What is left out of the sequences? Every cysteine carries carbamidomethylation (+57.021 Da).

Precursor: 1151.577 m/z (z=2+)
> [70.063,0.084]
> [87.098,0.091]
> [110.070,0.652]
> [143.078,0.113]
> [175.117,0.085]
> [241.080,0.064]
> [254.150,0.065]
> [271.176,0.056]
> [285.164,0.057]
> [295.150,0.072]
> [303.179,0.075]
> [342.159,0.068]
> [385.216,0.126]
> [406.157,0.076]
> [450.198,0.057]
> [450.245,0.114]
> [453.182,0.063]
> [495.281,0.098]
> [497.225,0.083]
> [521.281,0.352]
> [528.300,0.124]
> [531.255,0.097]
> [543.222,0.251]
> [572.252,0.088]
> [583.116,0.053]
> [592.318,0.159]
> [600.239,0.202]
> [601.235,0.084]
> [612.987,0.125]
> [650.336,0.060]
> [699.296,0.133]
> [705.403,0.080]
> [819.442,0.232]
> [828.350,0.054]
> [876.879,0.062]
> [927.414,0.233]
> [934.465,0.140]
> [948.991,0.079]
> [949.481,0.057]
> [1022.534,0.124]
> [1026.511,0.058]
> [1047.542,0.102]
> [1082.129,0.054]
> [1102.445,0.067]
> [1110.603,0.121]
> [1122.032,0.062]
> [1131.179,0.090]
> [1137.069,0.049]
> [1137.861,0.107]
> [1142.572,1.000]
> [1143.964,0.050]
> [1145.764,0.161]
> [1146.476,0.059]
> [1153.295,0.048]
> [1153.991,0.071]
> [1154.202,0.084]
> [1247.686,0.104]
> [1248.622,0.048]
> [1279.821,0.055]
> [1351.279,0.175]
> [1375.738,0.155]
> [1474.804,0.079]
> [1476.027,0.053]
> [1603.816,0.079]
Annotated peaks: {"y1": 175.12, "y2": 303.18, "y3": 450.25, "y4": 521.28, "y5": 592.32, "y6": 705.40, "y7": 819.44, "y8": 934.47, "y9": 1047.54, "y11": 1247.69, "y12": 1375.74, "y13": 1474.80, "y14": 1603.82, "y17++": 948.99, "y18++": 1022.53, "b3": 406.16, "b4": 543.22, "b5": 600.24, "b6": 699.30, "b7": 828.35, "b8": 927.41, "y2-H2O": 285.16, "b2-H2O": 241.08, "prec-H2O++": 1142.57, "imm H": 110.07}
Suggested sequence: EEFHGVEVQSLLDNIAAFQR (99%)
Mods: none
Theoretical neutral mass: 2301.1390 Da
Intensity explained: 60%
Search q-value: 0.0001
Source protein: Gas vesicle protein C (gvpC, Q02228)
Observed mass: 2301.139 Da
Residues whose order the peaks leave open: S10-L11

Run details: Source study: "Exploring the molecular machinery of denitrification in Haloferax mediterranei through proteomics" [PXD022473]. The sample material stems from Haloferax mediterranei ATCC 33500. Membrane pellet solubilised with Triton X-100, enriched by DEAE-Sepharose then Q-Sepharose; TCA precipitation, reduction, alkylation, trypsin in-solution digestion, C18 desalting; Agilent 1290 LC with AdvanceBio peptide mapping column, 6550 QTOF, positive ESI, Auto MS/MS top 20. Proteins were subjected to digestion with trypsin. Fragmentation used: CID.